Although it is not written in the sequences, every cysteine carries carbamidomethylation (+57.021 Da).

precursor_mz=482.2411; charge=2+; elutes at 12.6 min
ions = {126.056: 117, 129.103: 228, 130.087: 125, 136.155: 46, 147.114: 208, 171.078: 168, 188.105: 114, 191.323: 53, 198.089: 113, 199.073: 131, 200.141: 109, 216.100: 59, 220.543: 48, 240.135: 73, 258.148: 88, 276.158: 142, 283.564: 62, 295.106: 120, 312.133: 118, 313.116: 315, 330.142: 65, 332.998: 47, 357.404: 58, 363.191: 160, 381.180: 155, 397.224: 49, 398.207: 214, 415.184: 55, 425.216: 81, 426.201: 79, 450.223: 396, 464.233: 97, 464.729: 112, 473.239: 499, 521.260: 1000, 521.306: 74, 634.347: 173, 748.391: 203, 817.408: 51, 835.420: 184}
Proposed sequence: QSNIASSEK
Reliability: 99%
Modifications: none; Error: +0.8 ppm; Matched intensity: 73%; Bonds covered: 8 of 8; Taxon: Trichoplusia ni; Observed mass: 962.468 Da; Order taken from the database: none
Annotated peaks: 129.103 y1-H2O, 130.087 y1-NH3, 147.114 y1, 188.105 a2, 198.089 b2-H2O, 199.073 b2-NH3, 216.100 b2, 258.148 y2-H2O, 276.158 y2, 312.133 b3-H2O, 313.116 b3-NH3, 330.142 b3, 363.191 y3, 425.216 b4-H2O, 426.201 b4-NH3, 450.223 y4, 473.239 p-H2O++, 521.260 y5, 634.347 y6, 748.391 y7, 817.408 y8-H2O, 835.420 y8

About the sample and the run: Sampled organism(s): Trichoplusia ni. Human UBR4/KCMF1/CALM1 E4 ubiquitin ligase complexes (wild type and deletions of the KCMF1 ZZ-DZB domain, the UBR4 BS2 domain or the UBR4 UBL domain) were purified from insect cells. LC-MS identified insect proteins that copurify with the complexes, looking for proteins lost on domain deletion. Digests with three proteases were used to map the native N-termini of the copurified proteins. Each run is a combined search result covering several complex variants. The digesting enzyme was trypsin. MS2 spectra: HCD, acquired on Orbitrap Exploris 480.